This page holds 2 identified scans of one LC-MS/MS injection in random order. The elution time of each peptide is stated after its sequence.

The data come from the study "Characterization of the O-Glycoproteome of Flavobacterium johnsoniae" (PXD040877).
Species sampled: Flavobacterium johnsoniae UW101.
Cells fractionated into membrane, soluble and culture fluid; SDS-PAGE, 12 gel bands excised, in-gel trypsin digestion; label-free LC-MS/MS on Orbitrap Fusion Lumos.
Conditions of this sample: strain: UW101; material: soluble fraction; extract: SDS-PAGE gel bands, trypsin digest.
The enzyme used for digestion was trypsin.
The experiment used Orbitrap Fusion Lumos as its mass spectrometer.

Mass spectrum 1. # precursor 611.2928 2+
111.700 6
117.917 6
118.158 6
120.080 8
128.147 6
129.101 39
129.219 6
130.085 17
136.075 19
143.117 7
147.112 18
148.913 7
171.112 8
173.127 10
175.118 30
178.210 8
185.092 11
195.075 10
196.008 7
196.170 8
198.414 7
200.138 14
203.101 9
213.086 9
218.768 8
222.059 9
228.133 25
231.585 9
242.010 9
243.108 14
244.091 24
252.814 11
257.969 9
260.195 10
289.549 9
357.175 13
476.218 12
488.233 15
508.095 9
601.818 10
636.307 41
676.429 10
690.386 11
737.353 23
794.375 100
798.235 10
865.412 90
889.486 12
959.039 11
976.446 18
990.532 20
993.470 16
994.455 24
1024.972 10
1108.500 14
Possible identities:
1. INQ[Deamidated]AGTGQFER, probability 85%
2. IN[Deamidated]QAGTGQFER, probability 15%
Matched peaks for the first candidate: 175.118 = y1; 636.307 = y5; 737.353 = y6; 794.375 = y7; 865.412 = y8; 994.455 = y9; 1108.500 = y10; 228.133 = b2; 357.175 = b3; 976.446 = y9-H2O; 200.138 = a2; 244.091 = int NQ[Deamidated]; 120.080 = imm. F
RT: 23.5 min

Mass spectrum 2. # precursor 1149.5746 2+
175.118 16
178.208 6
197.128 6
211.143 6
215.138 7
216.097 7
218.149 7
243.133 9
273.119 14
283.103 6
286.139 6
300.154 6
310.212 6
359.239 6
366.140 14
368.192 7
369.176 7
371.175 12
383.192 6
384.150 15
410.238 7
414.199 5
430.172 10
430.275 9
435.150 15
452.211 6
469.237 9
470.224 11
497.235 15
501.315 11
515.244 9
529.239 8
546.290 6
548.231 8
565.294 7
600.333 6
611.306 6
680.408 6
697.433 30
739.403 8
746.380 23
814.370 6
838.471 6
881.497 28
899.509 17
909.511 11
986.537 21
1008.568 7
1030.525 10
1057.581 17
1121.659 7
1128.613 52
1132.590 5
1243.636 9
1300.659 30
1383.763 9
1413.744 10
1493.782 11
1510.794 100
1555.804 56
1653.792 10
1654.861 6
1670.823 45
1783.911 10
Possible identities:
1. IEGNTIC[Carbamidomethyl]PLGDAASW[Oxidation]PVAAAIR, probability 90%
Matched peaks: 175.118 = y1; 359.239 = y3; 430.275 = y4; 501.315 = y5; 697.433 = y7; 899.509 = y8; 986.537 = y9; 1057.581 = y10; 1128.613 = y11; 1243.636 = y12; 1300.659 = y13; 1413.744 = y14; 1510.794 = y15; 1670.823 = y16; 1783.911 = y17; 243.133 = b2; 300.154 = b3; 414.199 = b4; 515.244 = b5; 680.408 = y7-NH3; 1493.782 = y15-NH3; 1653.792 = y16-NH3; 497.235 = b5-H2O; 611.306 = b6-NH3; 215.138 = a2; 197.128 = int PV; 211.143 = int PL; 216.097 = int NT; 273.119 = int GNT; 286.139 = int LGD; 371.175 = int IC[Carbamidomethyl]P; 383.192 = int PLGD; 410.238 = int PVAAA
RT: 41.1 min